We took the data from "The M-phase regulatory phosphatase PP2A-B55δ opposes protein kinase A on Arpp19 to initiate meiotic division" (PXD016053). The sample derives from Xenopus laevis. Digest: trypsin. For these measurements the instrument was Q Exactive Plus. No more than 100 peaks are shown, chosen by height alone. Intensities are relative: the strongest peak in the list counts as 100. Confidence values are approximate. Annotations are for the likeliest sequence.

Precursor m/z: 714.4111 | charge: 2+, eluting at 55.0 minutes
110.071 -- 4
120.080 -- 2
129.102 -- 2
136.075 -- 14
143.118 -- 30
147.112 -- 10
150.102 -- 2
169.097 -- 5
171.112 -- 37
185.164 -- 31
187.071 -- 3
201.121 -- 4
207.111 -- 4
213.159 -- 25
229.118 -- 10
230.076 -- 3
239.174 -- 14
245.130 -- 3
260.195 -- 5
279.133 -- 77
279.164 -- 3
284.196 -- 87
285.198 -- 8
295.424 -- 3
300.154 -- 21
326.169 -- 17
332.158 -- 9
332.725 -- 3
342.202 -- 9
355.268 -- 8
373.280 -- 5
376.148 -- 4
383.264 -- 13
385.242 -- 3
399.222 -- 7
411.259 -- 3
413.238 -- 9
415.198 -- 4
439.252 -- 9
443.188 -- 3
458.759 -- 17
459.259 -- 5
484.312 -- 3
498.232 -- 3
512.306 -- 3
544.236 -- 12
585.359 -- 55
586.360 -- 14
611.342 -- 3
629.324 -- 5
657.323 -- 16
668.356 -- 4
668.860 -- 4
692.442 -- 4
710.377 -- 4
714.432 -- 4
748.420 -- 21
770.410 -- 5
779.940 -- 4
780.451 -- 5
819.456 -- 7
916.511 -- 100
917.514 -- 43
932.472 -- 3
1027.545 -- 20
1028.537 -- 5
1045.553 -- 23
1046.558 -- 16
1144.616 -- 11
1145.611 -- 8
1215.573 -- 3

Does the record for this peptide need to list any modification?
No modifications to list.

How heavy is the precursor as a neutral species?
1426.808 Da, which is the difference m/z − 1.00728 multiplied by 2.

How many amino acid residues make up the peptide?
13 residues long.

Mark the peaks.
916.511 is y8 | 284.196 is b3 | 585.359 is y5 | 917.514 is y8 iso1 | 171.112 is b2 | 185.164 is int. LV-CO | 143.118 is a2 | 213.159 is int. LV | 1045.553 is y9 | 748.420 is y6 | 1027.545 is y9-H2O | 326.169 is int. VEP | 458.759 is y8++ | 1046.558 is y9 iso1 | 657.323 is int. PAYPDI | 586.360 is y5 iso1 | 136.075 is immonium Y | 383.264 is b4 | 544.236 is int. PAYPD | 1144.616 is y10 | 147.112 is y1 | 229.118 is int. VE | 439.252 is int. LVEP | 332.158 is int. PAY | 342.202 is int. LVE | 1145.611 is y10 iso1 | 355.268 is y3-H2O | 285.198 is b3 iso1 | 819.456 is y7 | 373.280 is y3 | 459.259 is y8++ iso1 | 169.097 is int. PA | 260.195 is y2 | 201.121 is int. VE-CO | 376.148 is int. YPD | 484.312 is a5 | 512.306 is b5 | 129.102 is y1-H2O

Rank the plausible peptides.
GILVEPAYPDIIK, probability 0.99

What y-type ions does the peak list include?
y1, y2, y3, y5, y6, y7, y8, y9 and y10.